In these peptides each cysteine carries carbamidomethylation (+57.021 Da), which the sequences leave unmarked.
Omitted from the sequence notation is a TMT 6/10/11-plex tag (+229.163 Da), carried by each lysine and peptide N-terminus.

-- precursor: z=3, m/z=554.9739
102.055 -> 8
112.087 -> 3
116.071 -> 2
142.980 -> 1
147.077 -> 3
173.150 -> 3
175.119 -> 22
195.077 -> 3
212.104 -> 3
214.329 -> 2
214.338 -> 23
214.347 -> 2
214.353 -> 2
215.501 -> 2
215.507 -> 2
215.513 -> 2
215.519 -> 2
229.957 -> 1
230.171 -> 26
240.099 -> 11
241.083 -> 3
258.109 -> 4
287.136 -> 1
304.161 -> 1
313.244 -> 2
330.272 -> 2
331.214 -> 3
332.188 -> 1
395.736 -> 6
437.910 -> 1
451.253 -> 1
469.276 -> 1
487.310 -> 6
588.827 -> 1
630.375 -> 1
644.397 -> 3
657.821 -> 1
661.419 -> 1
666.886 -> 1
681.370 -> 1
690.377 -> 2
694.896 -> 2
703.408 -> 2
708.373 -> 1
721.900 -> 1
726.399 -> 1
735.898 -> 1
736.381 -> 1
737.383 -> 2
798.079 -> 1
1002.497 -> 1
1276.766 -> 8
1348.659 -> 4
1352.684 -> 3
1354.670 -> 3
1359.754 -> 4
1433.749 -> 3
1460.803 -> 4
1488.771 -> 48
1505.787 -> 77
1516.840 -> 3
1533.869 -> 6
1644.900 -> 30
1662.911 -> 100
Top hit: ETAAAAEEKER
Posterior probability: 90%
Calculated monoisotopic mass: 1661.8990 Da; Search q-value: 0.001; Taxon: Homo sapiens; Neutral mass: 1661.900 Da
Peak identities:
ion	m/z
precursor	1662.911
intact tag	230.171
y1	175.119
Imm-E	102.055
y4 2+	395.736
b9	1359.754
y3 2+	331.214
Imm-R-NH3	112.087
y3-NH3	644.397
b6-H2O	726.399
y2	304.161
y5-H2O 2+	451.253
b8	1002.497
b10-H2O 2+	735.898
y2-NH3	287.136
y3	661.419

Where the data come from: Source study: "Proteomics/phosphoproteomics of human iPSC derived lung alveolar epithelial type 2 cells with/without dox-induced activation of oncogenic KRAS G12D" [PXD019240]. Sample from Homo sapiens. Experimental condition: strain: iPSC line with NKX2-1 GFP and SFTPC tdTomato reporters; material: iPSC-derived alveolar epithelial type 2 cells; genotype: doxycycline-inducible KRAS G12D in AAVS1; extract: whole proteome; tmt mix: doxycycline vs vehicle. Peptides were generated by digestion with trypsin. Mass spectrometer used: Q Exactive HF-X. These are deconvoluted peaks, so an ion of higher charge, the precursor included, can appear at its 1+ m/z.